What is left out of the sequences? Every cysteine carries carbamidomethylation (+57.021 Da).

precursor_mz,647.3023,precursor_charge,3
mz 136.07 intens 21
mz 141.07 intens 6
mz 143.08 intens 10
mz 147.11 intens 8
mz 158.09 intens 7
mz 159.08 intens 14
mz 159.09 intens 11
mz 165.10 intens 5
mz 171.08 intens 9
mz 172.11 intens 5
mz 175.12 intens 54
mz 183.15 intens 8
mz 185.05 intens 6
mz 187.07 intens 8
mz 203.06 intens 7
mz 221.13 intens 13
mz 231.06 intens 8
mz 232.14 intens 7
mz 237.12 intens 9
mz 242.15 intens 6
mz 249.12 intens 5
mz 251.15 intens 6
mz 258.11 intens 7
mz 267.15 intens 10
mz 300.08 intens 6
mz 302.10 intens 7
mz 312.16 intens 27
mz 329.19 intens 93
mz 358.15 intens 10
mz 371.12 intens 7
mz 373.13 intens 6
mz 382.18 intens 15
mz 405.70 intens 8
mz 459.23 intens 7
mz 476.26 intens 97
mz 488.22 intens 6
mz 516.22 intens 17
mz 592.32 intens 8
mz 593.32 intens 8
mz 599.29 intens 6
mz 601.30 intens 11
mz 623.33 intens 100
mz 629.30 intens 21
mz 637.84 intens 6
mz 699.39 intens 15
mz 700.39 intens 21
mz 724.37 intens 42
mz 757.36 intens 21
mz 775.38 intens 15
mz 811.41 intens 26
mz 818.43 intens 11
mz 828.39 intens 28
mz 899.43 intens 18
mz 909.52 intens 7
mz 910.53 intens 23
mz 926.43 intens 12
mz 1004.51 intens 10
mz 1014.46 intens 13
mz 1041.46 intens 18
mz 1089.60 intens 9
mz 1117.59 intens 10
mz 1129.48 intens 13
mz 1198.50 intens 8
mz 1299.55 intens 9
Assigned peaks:
175.12	y1 +R
232.14	y2 +G
329.19	y3 +P
165.10	y3²⁺
476.26	y4 +F
623.33	y5 +F
312.16	y5²⁺
724.37	y6 +T
811.41	y7 +S
926.43	y8 +D
1041.46	y9 +D
159.08	b2 +GT
516.22	b5 +GYH
629.30	b6 +I
757.36	b7 +Q
828.39	b8 +A
899.43	b9 +A
1014.46	b10 +D
1129.48	b11 +D
158.09	y1-NH3
459.23	y4-NH3
141.07	b2-H2O
405.70	b8-H2O²⁺
1198.50	b12-H2O
1299.55	b13-H2O
488.22	a5
601.30	a6
143.08	internal AA
185.05	internal DS-H2O
187.07	internal AD
203.06	internal DS
221.13	internal TF-CO
231.06	internal DD
242.15	internal IQ
249.12	internal TF
251.15	internal HI
258.11	internal AAD
302.10	internal ADD
358.15	internal GYH
373.13	internal AADD
136.07	imm. Y
Peptide call: GTGYHIQAADDSTFFPGR - very high
Mods: none | Error: -0.5 ppm | Share of listed intensity explained: 77% | Bond coverage: 14 of 17 | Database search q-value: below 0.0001 | Source protein: Elongation factor 1-beta (FARSB, A0A671XBF5) | Location: 530-547

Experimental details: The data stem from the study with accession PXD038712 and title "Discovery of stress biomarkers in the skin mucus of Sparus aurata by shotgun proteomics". The sample is from Sparus aurata. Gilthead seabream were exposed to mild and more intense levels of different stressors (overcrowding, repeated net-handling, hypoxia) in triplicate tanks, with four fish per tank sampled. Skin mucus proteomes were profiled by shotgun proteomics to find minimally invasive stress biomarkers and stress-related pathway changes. Conditions of this sample: material: skin mucus; treatment: hypoxia. Digestion of the proteins employed trypsin. Analysis was carried out on Q Exactive.